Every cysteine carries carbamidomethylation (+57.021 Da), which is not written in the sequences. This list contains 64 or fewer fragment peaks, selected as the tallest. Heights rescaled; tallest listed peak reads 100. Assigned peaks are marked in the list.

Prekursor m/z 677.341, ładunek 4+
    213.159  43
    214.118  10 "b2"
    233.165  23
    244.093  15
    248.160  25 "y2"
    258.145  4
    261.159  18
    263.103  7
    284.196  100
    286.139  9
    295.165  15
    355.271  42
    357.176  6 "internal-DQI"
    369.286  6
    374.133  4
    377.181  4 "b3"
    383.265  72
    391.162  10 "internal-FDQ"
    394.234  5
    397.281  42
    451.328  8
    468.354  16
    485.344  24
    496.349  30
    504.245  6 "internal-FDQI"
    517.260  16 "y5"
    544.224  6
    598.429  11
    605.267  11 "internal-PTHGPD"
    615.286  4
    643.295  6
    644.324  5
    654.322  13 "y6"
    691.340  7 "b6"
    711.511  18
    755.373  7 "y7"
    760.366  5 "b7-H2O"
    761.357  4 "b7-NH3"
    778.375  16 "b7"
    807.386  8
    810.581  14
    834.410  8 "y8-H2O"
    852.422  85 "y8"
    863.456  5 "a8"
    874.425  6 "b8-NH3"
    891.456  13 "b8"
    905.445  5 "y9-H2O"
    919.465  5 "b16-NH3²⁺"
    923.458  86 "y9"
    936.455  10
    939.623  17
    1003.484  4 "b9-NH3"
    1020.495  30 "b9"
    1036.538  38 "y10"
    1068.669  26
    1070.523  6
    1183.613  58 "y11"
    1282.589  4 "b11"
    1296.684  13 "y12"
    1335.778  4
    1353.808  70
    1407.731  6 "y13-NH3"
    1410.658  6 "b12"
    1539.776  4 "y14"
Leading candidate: VNYKADSLEFDQIFIAPTHGPDTK (99%)
Modified residues: none
Molecular formula: C123H184N30O39
Source protein: Uncharacterized protein (SMACR_00848, A0A8S9A496)
Position in protein: 251-274
Probably mixed in: DGIEEVLLPLKK, 2+, precursor 677.40. Ions: b3 286.139, y4 485.344, b5 544.224, y5 598.429, b6 643.295, y6 711.511, y7 810.581, y8 939.623, y9 1068.669

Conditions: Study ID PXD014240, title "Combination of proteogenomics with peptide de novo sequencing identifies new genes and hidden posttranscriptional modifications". Sampled organism(s): Sordaria macrospora. Recorded for this sample: strain: R19027 (wild type); genotype: wild type; genome: PRJNA391581; material: mycelium; time: 7 days; medium: BMM liquid medium; method: trypsin digestion, pH 8. Digested with trypsin.